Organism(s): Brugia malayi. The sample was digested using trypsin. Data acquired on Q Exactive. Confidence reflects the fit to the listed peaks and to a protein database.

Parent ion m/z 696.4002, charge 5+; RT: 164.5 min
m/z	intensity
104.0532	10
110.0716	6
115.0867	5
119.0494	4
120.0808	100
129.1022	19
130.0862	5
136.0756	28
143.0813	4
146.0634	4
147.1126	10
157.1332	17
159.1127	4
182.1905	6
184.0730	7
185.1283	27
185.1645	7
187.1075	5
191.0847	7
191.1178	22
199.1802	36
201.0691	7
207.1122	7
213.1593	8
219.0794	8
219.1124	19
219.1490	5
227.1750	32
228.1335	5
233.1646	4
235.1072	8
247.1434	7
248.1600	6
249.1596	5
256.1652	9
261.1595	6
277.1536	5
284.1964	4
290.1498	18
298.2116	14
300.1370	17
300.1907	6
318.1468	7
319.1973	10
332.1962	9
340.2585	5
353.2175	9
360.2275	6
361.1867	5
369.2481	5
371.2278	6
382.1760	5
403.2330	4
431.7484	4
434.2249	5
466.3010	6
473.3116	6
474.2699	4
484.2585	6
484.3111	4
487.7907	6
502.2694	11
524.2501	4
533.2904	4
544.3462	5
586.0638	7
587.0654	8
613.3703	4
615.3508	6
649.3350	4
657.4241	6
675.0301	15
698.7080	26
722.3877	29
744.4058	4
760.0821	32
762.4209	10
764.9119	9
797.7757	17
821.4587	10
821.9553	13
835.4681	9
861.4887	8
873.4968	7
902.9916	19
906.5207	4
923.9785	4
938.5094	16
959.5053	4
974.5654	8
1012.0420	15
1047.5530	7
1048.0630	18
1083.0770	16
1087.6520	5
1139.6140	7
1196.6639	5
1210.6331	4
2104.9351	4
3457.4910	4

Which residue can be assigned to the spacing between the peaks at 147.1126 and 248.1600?
Gap: 101.0474 | Match: threonine (T) | Residue mass: 101.0477

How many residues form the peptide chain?
It contains 31 residues.

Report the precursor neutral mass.
3476.965 Da, from (m/z − 1.00728) × 5.

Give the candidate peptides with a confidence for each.
MSVIAIFVLLLIAAFAYLNFAKLRHEVDATK (99%)

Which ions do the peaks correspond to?
104.0532 = imm(M) | 110.0716 = imm(H) | 115.0867 = internal AA-CO | 120.0808 = imm(F) | 129.1022 = y1-H2O | 130.0862 = y1-NH3 | 136.0756 = imm(Y) | 143.0813 = internal AA | 147.1126 = y1 | 157.1332 = internal IA-CO | 159.1127 = internal SV-CO | 185.1283 = internal IA | 185.1645 = internal VI-CO | 187.1075 = internal SV | 191.0847 = a2 | 191.1178 = internal AF-CO | 199.1802 = internal LL-CO | 201.0691 = b2-H2O | 207.1122 = internal AY-CO | 213.1593 = internal VI | 219.0794 = b2 | 219.1124 = internal AF | 219.1490 = internal FV-CO | 227.1750 = internal LL | 228.1335 = internal LN | 233.1646 = internal IF-CO | 235.1072 = internal AY | 247.1434 = internal FV | 248.1600 = y2 | 249.1596 = internal YL-CO | 256.1652 = internal IAA | 261.1595 = internal IF | 277.1536 = internal YL | 284.1964 = internal VIA | 290.1498 = a3 | 298.2116 = internal IAI | 300.1370 = b3-H2O | 300.1907 = internal SVI | 318.1468 = b3 | 319.1973 = y3 | 332.1962 = internal AIF | 340.2585 = internal LLL | 360.2275 = internal IFV | 361.1867 = internal AAFA | 369.2481 = internal LIAA | 371.2278 = internal SVIA | 382.1760 = internal FAY | 403.2330 = internal IAAF | 434.2249 = y4 | 473.3116 = internal IFVL | 474.2699 = a5 | 484.2585 = b5-H2O | 502.2694 = b5 | 533.2904 = y5 | 615.3508 = b6 | 675.0301 = y17^3 | 698.7080 = y18^3 | 722.3877 = y19^3 | 744.4058 = b7-H2O | 760.0821 = y20^3 | 762.4209 = b7 | 764.9119 = y13^2 | 797.7757 = y21^3 | 821.4587 = y14^2 | 821.9553 = y14^2 isotope | 835.4681 = y22^3 | 861.4887 = b8 | 902.9916 = y15^2 | 938.5094 = y16^2 | 974.5654 = b9 | 1012.0420 = y17^2 | 1047.5530 = y18^2 | 1083.0770 = y19^2 | 1087.6520 = b10 | 1139.6140 = y20^2 | 1196.6639 = y10

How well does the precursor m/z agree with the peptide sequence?
Computed m/z 696.3997, giving +0.7 ppm error.

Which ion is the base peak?
m/z 120.0808: imm(F), the immonium ion of phenylalanine.